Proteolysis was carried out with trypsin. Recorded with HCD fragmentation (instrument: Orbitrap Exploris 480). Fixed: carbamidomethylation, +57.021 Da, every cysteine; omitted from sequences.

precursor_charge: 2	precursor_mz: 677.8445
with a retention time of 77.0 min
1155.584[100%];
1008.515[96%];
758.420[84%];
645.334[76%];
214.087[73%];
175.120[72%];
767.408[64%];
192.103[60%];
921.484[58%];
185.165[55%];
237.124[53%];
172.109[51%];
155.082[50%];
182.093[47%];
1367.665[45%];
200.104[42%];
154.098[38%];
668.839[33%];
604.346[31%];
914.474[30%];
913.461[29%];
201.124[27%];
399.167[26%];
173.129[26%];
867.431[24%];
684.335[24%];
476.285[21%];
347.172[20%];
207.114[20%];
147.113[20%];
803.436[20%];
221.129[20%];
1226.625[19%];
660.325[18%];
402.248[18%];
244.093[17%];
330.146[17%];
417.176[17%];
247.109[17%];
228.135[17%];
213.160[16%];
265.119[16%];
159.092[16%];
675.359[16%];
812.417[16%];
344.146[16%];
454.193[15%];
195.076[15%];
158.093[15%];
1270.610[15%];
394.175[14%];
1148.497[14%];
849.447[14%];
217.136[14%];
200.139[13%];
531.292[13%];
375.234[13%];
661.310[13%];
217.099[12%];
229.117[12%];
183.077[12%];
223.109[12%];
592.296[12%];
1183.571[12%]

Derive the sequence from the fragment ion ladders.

The neutral mass is 1353.674 Da for the 2+ precursor at m/z 677.8445.

Reading the y ions from the C-terminus, with water plus a proton (19.018) as the start:
y1 175.120: +156.102 = R
y3 402.248: +227.128 = possibly A + R, or L/I + N, or Q + V
y4 531.292: +129.044 = E
y5 645.334: +114.042 = N
y6 758.420: +113.086 = L/I
y7 921.484: +163.064 = Y
y8 1008.515: +87.031 = S
y9 1155.584: +147.069 = F
y10 1226.625: +71.041 = A
The gap from the last y ion to the whole peptide (MH+) is 128.06, which corresponds to Q

b ladder from the N-terminus, baseline proton = 1.007:
b2 200.104: +199.097 = possibly A + Q
b3 347.172: +147.068 = F

Sequence with mass gaps: QAFSYLNE[227.128]R. Each L may be isoleucine.

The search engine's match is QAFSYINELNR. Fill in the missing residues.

Gap 227.128 -> LN (227.127)
Whole peptide: calculated 1353.668 Da, measured 1353.674.

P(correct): 0.99
Explained peaks: 1155.58 = y9, 1008.52 = y8, 758.42 = y6, 645.33 = y5, 175.12 = y1, 921.48 = y7, 172.11 = a2, 182.09 = b2-H2O, 200.10 = b2, 668.84 = p-H2O(2+), 347.17 = b3, 1226.63 = y10, 402.25 = y3, 244.09 = NE internal, 330.15 = b3-NH3, 417.18 = b4-NH3, 228.14 = IN internal, 158.09 = y1-NH3, 200.14 = IN-CO internal, 531.29 = y4, 183.08 = b2-NH3